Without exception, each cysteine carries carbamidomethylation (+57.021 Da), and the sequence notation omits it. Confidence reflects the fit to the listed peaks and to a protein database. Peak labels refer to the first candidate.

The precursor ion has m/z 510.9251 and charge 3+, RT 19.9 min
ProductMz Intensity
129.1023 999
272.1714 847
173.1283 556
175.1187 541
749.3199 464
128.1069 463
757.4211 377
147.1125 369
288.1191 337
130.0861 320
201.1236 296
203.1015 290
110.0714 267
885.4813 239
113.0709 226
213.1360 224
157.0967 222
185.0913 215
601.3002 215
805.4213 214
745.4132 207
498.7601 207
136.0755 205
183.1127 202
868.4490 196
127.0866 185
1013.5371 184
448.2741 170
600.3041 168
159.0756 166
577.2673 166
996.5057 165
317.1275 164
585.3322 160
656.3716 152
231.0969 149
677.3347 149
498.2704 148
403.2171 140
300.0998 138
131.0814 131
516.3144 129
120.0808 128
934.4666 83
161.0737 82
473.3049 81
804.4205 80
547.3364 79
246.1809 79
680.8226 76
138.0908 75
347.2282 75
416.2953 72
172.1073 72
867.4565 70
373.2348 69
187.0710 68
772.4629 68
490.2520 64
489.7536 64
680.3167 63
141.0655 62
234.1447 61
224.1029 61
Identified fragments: [(147.11, "y1"), (246.18, "y2"), (347.23, "y3"), (448.27, "y4"), (585.33, "y5"), (656.37, "y6"), (757.42, "y7"), (885.48, "y8"), (1013.54, "y9"), (601.30, "y11²⁺"), (201.12, "b2"), (129.10, "y1-H2O"), (130.09, "y1-NH3"), (867.46, "y8-H2O"), (868.45, "y8-NH3"), (996.51, "y9-NH3"), (498.27, "y9-H2O²⁺"), (498.76, "y9-NH3²⁺"), (183.11, "b2-H2O"), (173.13, "a2"), (288.12, "int TEG"), (317.13, "int GMQ"), (110.07, "imm. H")]
Putative peptide: VTEGMQQTAHTTVK
Confidence: very strong
Next best: none close
Modifications: none
Calculated monoisotopic mass: 1529.7508 Da
Error: +1.7 ppm
Bond coverage: 11 of 13
Protein match: Vitellogenin domain-containing protein (DPMN_192633, A0A9D4BFA6)
Taxon: Dreissena polymorpha
Measured neutral mass: 1529.753 Da
Residues whose order the peaks leave open: V1-T2, G4-M5

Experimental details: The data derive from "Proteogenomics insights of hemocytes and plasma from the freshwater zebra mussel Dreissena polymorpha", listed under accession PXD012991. organism=Dreissena polymorpha. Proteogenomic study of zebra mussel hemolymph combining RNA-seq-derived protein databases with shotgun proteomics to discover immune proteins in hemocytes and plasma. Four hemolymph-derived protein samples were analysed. Digest: trypsin. Spectra were acquired on Q Exactive.